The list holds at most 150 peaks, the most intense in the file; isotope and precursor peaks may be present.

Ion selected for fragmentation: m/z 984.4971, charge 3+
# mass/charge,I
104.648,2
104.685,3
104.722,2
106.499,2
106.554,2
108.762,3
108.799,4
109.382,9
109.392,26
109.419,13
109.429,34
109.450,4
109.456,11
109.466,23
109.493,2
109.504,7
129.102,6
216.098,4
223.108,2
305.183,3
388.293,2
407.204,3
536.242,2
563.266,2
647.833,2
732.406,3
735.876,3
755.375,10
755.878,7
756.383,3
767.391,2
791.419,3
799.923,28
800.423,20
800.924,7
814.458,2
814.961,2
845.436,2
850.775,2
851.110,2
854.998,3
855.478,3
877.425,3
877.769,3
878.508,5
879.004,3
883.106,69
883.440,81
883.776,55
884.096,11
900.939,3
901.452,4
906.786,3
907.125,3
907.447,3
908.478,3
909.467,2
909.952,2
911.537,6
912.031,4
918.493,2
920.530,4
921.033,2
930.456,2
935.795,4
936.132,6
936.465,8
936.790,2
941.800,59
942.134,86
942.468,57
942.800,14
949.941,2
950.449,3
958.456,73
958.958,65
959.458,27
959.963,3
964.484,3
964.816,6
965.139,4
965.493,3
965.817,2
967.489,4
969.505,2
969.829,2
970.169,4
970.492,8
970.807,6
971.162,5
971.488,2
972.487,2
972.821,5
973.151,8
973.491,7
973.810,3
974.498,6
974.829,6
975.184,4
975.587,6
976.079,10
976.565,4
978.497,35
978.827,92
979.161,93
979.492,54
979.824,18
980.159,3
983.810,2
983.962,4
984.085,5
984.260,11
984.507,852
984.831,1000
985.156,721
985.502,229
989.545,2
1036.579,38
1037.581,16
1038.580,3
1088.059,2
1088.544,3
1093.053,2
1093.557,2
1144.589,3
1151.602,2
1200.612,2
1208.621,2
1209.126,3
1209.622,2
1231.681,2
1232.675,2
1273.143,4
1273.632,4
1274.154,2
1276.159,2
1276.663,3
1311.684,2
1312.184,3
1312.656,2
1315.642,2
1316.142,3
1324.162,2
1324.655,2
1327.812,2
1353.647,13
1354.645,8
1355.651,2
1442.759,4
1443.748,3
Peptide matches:
1. SYREQISFVQDRPGHDLRYAIDASK, probability 90%
Calculated mass: 2950.4686 Da
Precursor mass error: +0.3 ppm
Intensity explained: 16%
Cleavages seen: 10 of 24
Protein's organism: Akkermansia muciniphila
Observed mass: 2950.469 Da
Fragment matches: 129.102 (y1-18) | 223.108 (a2) | 305.183 (y3) | 407.204 (b3) | 536.242 (b4) | 755.375 (b12(2+)) | 755.878 (b12(2+)+i) | 756.383 (b12(2+)+2i) | 767.391 (y7) | 791.419 (y14-17(2+)) | 799.923 (y14(2+)) | 800.423 (y14(2+)+i) | 800.924 (y14(2+)+2i) | 900.939 (b15(2+)) | 949.941 (b16-17(2+)) | 950.449 (b16-17(2+)+i) | 958.456 (b16(2+)) | 958.958 (b16(2+)+i) | 959.458 (b16(2+)+2i) | 959.963 (b16(2+)+3i) | 978.497 (parent-18(3+)) | 978.827 (parent-17(3+)) | 979.161 (parent-17(3+)+i) | 979.492 (parent-17(3+)+2i) | 979.824 (parent-17(3+)+3i) | 1036.579 (y9) | 1037.581 (y9+i) | 1038.580 (y9+2i) | 1088.059 (y19(2+)) | 1093.053 (b18(2+)) | 1093.557 (b18(2+)+i) | 1144.589 (y20(2+)) | 1151.602 (y10) | 1208.621 (y21(2+)) | 1209.126 (y21(2+)+i) | 1209.622 (y21(2+)+2i) | 1273.143 (y22(2+)) | 1315.642 (b22-17(2+)) | 1316.142 (b22-17(2+)+i) | 1324.162 (b22(2+)) | 1324.655 (b22(2+)+i) | 1353.647 (b11) | 1354.645 (b11+i) | 1355.651 (b11+2i) | 1442.759 (y13)

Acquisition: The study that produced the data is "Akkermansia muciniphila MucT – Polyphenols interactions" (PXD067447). The sample was prepared from Akkermansia muciniphila ATCC BAA-835. Sample conditions: strain: MucT (ATCC BAA-835); material: cells; medium: basal medium; treatment: vehicle control; time: 21 h. The digesting enzyme was trypsin. The mass spectrometer used was Orbitrap Exploris 480, with HCD as the fragmentation method.